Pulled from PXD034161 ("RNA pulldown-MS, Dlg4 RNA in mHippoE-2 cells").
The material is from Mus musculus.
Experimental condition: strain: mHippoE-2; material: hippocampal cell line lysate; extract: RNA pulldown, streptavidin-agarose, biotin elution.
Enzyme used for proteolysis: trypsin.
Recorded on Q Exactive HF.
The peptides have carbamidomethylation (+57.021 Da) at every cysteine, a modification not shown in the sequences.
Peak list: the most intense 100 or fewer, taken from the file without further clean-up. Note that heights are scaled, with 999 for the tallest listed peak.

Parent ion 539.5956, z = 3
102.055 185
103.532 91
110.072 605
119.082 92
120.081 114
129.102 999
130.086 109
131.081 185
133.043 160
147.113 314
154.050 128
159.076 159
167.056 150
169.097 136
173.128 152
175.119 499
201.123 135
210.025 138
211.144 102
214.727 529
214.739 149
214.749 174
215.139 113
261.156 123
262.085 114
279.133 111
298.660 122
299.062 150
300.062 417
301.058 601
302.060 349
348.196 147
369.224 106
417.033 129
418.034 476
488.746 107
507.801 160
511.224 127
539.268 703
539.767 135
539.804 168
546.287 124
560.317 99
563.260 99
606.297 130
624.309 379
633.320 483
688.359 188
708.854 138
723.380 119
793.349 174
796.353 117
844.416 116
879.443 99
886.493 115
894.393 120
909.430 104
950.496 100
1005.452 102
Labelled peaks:
147.113,y1
261.156,y2
131.081,y2²⁺
546.287,y5
633.320,y6
793.349,y7
894.393,y8
159.076,b2
511.224,b5
624.309,b6
723.380,b7
129.102,y1-H2O
130.086,y1-NH3
606.297,b6-H2O
110.072,imm H
133.043,imm C(cam)
Best match: TGQHSLVTCSGDLNK
Posterior probability: 0.99
Modified residues: only the fixed ones
Calculated mass: 1615.7624 Da
Matched intensity: 35%
Cleavages seen: 9 of 14
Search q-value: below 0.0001
Order taken from the database: T1-G2, Q3-S5, G11-L13